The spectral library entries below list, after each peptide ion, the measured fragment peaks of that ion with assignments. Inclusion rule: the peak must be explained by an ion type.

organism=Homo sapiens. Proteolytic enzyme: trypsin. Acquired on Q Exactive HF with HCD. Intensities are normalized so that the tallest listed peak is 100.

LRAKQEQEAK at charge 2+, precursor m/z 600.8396
84.08: 54 imm(K-NH3)
101.07: 11 imm(Q)
102.06: 13 imm(E)
129.10: 100 y1-H2O
130.09: 43 y1-NH3
147.11: 69 y1
200.14: 21 y2-H2O
218.15: 93 y2
253.17: 26 b2-NH3
258.11: 11 QE internal
270.19: 20 b2
329.18: 20 y3-H2O
347.19: 22 y3
419.23: 19 b7-NH3++
469.33: 12 b4
475.25: 19 y4
483.76: 16 b8-NH3++
492.27: 28 b8++
518.79: 14 b9-H2O++
519.28: 16 b9-NH3++
527.79: 52 b9++
591.84: 58 precursor-H2O++
592.33: 83 precursor-NH3++
726.43: 34 b6
854.50: 34 b7
931.48: 18 y8
955.54: 22 a8
983.52: 78 b8
1026.57: 18 a9
1054.55: 42 b9
Posterior probability: 99%

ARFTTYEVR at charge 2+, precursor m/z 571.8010
84.04: 5 imm(E-H2O)
102.06: 6 imm(E)
136.08: 8 imm(Y)
158.09: 12 y1-NH3
175.12: 67 y1
211.12: 32 b2-NH3
228.14: 11 b2
257.16: 12 y2-NH3
274.19: 100 y2
458.25: 7 b4-H2O
527.77: 10 y8-NH3++
563.29: 7 precursor-NH3++
577.31: 6 b5
667.34: 12 y5
740.37: 12 b6
768.39: 16 y6
869.42: 92 b7
915.46: 38 y7
940.49: 7 a8
968.48: 9 b8
Posterior probability: 99%

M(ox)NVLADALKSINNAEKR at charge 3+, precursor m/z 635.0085
173.13: 21 SI-CO internal
175.12: 40 y1
198.09: 11 b2-CH4SO
201.12: 10 SI internal
245.06: 12 b2-NH3
258.11: 17 ADA internal
262.09: 49 b2
297.16: 15 b3-CH4SO
300.16: 10 LAD internal
303.22: 28 y2
344.13: 8 b3-NH3
361.15: 52 b3
371.19: 16 LADA internal
530.30: 15 y9++
622.36: 23 y11++
671.36: 8 y12-NH3++
679.87: 26 y12++
715.39: 57 y13++
731.38: 40 y6
763.42: 9 y14-NH3++
771.94: 100 y14++
821.47: 37 y15++
878.49: 8 y16++
914.46: 9 y8-NH3
931.50: 77 y8
1059.60: 29 y9
Posterior probability: 99%